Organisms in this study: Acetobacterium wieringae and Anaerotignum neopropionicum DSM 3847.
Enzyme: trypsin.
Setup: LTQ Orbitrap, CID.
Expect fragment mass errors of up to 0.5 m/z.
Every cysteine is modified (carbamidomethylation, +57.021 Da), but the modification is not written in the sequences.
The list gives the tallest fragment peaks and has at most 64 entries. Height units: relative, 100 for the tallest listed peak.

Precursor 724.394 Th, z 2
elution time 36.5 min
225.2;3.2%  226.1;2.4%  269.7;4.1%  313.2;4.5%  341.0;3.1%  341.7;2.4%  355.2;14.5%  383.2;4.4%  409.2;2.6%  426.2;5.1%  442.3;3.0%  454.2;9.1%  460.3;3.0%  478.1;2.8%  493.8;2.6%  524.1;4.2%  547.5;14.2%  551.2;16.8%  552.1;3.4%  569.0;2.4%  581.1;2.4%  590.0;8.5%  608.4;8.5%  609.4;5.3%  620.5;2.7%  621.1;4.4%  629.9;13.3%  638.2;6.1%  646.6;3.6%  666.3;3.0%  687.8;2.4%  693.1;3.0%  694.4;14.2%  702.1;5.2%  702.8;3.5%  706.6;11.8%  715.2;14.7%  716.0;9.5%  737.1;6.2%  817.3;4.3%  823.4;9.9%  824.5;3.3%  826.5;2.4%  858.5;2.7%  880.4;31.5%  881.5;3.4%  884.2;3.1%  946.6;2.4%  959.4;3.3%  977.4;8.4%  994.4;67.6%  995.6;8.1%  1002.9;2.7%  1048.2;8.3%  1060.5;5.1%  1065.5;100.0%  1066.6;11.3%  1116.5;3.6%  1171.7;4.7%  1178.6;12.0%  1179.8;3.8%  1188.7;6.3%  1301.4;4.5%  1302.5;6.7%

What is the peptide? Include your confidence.
VGLIANGEFSEALK - almost certain, 99%

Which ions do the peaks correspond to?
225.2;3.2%[?]  226.1;2.4%[?]  269.7;4.1%[?]  313.2;4.5%[y_3-H2O]  341.0;3.1%[?]  341.7;2.4%[?]  355.2;14.5%[a_4]  383.2;4.4%[b_4]  409.2;2.6%[?]  426.2;5.1%[a_5]  442.3;3.0%[y_4-H2O]  454.2;9.1%[b_5]  460.3;3.0%[y_4]  478.1;2.8%[?]  493.8;2.6%[?]  524.1;4.2%[?]  547.5;14.2%[?]  551.2;16.8%[b_6-NH3]  552.1;3.4%[b_6-NH3+i]  569.0;2.4%[?]  581.1;2.4%[?]  590.0;8.5%[y_11^2]  608.4;8.5%[b_7-NH3]  609.4;5.3%[?]  620.5;2.7%[?]  621.1;4.4%[?]  629.9;13.3%[?]  638.2;6.1%[?]  646.6;3.6%[?]  666.3;3.0%[?]  687.8;2.4%[?]  693.1;3.0%[?]  694.4;14.2%[y_6]  702.1;5.2%[?]  702.8;3.5%[?]  706.6;11.8%[?]  715.2;14.7%[p-H2O^2]  716.0;9.5%[?]  737.1;6.2%[?]  817.3;4.3%[?]  823.4;9.9%[y_7]  824.5;3.3%[y_7+i]  826.5;2.4%[?]  858.5;2.7%[?]  880.4;31.5%[y_8]  881.5;3.4%[y_8+i]  884.2;3.1%[?]  946.6;2.4%[?]  959.4;3.3%[?]  977.4;8.4%[y_9-NH3]  994.4;67.6%[y_9]  995.6;8.1%[y_9+i]  1002.9;2.7%[?]  1048.2;8.3%[?]  1060.5;5.1%[?]  1065.5;100.0%[y_10]  1066.6;11.3%[y_10+i]  1116.5;3.6%[?]  1171.7;4.7%[?]  1178.6;12.0%[y_11]  1179.8;3.8%[?]  1188.7;6.3%[b_12]  1301.4;4.5%[?]  1302.5;6.7%[?]

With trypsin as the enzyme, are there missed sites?
No missed sites.

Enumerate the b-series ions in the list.
b4, b5 and b12.

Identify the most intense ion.
You are looking at y_10 at m/z 1065.5, which corresponds to the last 10 residues (ANGEFSEALK), charge 1+.